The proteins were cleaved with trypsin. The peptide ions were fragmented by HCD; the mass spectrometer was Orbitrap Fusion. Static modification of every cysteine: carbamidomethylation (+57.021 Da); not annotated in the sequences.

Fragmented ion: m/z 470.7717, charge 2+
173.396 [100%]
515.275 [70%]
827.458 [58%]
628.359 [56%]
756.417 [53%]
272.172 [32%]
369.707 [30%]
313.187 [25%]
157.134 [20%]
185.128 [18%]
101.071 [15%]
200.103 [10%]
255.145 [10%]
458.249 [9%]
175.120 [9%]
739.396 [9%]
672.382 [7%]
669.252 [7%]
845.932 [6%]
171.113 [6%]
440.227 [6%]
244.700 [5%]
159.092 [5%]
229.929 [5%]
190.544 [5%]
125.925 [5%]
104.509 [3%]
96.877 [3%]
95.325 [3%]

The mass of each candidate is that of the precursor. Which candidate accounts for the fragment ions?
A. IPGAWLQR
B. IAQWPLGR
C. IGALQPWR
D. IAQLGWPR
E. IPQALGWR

It is D, IAQLGWPR. Count of matched b and y ions: 2 for A, 6 for B, 4 for C, 9 for D and 2 for E.

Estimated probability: 0.99
Fragment ions: 101.071 (Q immonium), 157.134 (a2), 159.092 (W immonium), 171.113 (int(LG)), 175.120 (y1), 185.128 (b2), 200.103 (int(AQ)), 255.145 (y2-NH3), 272.172 (y2), 313.187 (b3), 458.249 (y3), 515.275 (y4), 628.359 (y5), 739.396 (y6-NH3), 756.417 (y6), 827.458 (y7)